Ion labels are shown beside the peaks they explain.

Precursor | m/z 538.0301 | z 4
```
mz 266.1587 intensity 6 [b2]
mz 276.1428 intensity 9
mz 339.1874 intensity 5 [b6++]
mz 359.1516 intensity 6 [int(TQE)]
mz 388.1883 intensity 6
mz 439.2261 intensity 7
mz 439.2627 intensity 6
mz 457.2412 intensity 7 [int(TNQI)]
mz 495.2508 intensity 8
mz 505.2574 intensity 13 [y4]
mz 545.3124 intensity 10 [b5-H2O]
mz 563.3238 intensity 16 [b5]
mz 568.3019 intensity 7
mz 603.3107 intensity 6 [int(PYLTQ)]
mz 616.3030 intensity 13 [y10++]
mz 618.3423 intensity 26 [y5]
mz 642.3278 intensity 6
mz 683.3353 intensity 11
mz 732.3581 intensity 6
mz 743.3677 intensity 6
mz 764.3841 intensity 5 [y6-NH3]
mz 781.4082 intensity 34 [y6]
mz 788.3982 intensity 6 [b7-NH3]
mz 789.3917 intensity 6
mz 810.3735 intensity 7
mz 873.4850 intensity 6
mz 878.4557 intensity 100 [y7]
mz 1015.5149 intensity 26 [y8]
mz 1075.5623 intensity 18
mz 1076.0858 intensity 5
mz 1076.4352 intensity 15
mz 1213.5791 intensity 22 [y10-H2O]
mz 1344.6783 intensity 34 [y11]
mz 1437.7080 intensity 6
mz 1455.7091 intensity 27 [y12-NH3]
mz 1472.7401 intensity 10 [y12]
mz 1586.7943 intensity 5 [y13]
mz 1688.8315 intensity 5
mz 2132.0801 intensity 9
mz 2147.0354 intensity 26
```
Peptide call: HKPVTNQIESHPYLTQEK (high)
Mods: none; Elemental formula: C95H149N27O30; Calculated monoisotopic mass: 2148.0964 Da; Precursor error: -2.4 ppm; Cleavages seen: 10 of 17; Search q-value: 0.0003; Source protein: Aldo-keto reductase family 1 member B7 (Akr1b7, P21300); Protein positions: 178-195; Protein's organism: Mus musculus; Order taken from the database: H1-K2, P3-T5, E9-S10, T15-K18

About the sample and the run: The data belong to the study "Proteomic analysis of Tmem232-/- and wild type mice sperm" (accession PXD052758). The sample material stems from Mus musculus. Experimental condition: material: sperm from caudal epididymis; time: 8 weeks old; multiplexed genotypes: Tmem232 knockout and wild type. Cleaved with trypsin. Instrument = timsTOF Pro. Fragment peaks have been charge-reduced to 1+ wherever their charge could be determined.